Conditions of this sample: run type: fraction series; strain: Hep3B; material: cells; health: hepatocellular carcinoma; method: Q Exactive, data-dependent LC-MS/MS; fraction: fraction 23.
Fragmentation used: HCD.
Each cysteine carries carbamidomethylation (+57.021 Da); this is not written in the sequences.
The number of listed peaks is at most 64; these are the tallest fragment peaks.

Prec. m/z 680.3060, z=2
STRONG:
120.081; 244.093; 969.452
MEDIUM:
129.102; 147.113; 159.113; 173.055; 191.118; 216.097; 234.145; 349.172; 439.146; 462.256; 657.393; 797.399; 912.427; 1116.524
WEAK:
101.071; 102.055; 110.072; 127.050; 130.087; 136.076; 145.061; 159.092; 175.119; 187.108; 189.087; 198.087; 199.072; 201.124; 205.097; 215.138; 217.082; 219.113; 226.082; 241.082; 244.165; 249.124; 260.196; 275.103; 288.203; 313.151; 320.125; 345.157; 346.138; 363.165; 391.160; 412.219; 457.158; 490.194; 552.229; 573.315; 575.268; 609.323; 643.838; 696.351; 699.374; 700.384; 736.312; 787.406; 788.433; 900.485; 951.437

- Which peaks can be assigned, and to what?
  147.113: y1 +K | 234.145: y2 +S | 349.172: y3 +N(+0.98) | 462.256: y4 +L | 609.323: y5 +F | 696.351: y6 +S | 797.399: y7 +T | 912.427: y8 +D | 969.452: y9 +G | 1116.524: y10 +F | 173.055: b2 +GD | 244.093: b3 +A | 391.160: b4 +F | 129.102: y1-H2O | 130.087: y1-NH3 | 951.437: y9-H2O | 226.082: b3-H2O | 145.061: a2 | 216.097: a3 | 363.165: a4 | 189.087: internal TS | 191.118: internal AF-CO | 199.072: internal DT-H2O | 205.097: internal FG | 217.082: internal DT | 219.113: internal AF | 320.125: internal FGD | 120.081: F immonium

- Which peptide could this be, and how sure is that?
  {"GDAFGDTSFLN(+0.98)SK": "99%"}

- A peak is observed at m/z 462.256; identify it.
  m/z 462.256 corresponds to y4, i.e. the last 4 residues (LNSK), charge 1+.

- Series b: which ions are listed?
  b2, b3 and b4.